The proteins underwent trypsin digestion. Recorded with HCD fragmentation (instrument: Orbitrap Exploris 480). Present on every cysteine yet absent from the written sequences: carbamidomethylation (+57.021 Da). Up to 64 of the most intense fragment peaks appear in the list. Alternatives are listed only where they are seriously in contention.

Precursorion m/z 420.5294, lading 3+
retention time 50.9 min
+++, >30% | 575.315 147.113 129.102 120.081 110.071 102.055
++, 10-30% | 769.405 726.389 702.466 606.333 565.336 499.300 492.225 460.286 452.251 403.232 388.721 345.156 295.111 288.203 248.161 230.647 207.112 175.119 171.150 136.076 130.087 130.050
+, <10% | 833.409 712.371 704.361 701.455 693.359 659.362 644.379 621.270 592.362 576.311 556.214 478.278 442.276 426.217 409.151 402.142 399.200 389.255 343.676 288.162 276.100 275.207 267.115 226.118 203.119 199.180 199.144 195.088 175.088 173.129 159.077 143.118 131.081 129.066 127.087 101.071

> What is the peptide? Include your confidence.
1. M[Oxidation]FNFEDANKK - 99%

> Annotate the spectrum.
120.08 = Imm-F, 129.10 = y1-18, 102.06 = Imm-E, 147.11 = y1, 575.32 = y5, 492.23 = b4-64, 130.09 = y1-17, 345.16 = b3-64, 230.65 = y4^2, 460.29 = y4, 295.11 = b2, 833.41 = y7-18, 343.68 = y6-18^2, 704.36 = y6, 389.26 = y3, 409.15 = b3, 556.21 = b4, 267.12 = a2, 288.16 = y5^2, 442.28 = y4-18, 275.21 = y2, 426.22 = y7^2, 621.27 = b5-64

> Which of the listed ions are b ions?
b2, b3 and b4.

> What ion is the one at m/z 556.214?
m/z 556.214 is assigned as b4, that is, the first 4 residues (MFNF), charge 1+.

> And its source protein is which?
Phasin domain-containing protein (RL2211, Q1MH64, Rhizobium johnstonii), residues 37 to 46 (shared; other genes: 7).

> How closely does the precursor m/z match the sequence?
We calculate m/z 420.5290, so the error is +0.9 ppm.